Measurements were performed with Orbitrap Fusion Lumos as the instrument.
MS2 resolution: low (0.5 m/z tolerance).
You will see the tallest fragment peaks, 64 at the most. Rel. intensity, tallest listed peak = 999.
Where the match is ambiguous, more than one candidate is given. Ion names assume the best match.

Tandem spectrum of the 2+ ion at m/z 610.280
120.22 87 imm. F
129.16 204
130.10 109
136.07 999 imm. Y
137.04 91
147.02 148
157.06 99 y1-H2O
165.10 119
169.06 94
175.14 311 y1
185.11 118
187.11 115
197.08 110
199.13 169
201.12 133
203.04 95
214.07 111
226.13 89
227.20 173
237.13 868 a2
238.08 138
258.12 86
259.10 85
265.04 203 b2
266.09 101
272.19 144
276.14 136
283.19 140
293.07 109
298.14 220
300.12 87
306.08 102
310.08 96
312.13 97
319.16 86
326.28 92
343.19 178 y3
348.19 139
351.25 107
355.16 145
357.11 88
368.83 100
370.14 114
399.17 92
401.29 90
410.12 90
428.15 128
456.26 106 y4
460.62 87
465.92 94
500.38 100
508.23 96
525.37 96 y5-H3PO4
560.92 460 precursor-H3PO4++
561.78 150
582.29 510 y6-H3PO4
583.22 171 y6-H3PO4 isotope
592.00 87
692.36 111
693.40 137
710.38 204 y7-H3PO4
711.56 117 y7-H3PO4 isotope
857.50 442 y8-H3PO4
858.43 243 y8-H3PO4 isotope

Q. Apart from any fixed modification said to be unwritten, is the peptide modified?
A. Yes, it is modified: phosphorylation on S6.

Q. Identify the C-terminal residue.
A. Arginine (R).

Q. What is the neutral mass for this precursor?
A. The calculation (m/z − 1.00728) × 2 returns 1218.545 Da.

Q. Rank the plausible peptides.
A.
#1 TYFQGS(+79.97)LPAR: 0.99